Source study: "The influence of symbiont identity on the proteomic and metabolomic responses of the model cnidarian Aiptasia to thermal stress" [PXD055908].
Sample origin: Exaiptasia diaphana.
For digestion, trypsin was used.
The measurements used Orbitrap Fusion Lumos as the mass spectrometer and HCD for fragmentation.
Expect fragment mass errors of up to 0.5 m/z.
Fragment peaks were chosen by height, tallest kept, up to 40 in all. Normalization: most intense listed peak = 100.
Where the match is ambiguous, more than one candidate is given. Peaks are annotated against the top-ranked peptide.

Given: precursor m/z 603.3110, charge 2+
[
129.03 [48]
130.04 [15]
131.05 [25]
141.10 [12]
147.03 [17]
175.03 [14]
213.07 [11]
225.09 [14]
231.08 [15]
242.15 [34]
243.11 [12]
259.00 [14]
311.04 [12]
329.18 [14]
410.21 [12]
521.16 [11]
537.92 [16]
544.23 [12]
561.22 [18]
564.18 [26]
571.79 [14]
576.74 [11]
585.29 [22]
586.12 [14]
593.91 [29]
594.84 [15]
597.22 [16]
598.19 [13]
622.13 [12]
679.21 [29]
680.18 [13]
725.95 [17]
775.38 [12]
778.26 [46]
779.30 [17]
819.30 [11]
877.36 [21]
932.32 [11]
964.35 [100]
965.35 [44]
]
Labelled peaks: 175.03 y1; 225.09 b2-17; 242.15 b2; 311.04 b3-18; 329.18 b3; 410.21 b4-18; 564.18 y5; 679.21 y6; 680.18 y6 isotope; 778.26 y7; 779.30 y7 isotope; 877.36 y8; 964.35 y9; 965.35 y9 isotope
Shortlist:
1. LQSVVDSSSQR (99%)
Modifications: none; Calculated monoisotopic mass: 1204.6048 Da; Error: +2.2 ppm; Cleavages seen: 6 of 10; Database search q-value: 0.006; Source protein: CCDC22 coiled-coil domain-containing protein (A0A913YCZ0); Position in protein: 317-327; Protein's organism: Exaiptasia diaphana; Neutral mass: 1204.607 Da; Order not shown by the fragments: L1-Q2, S7-Q10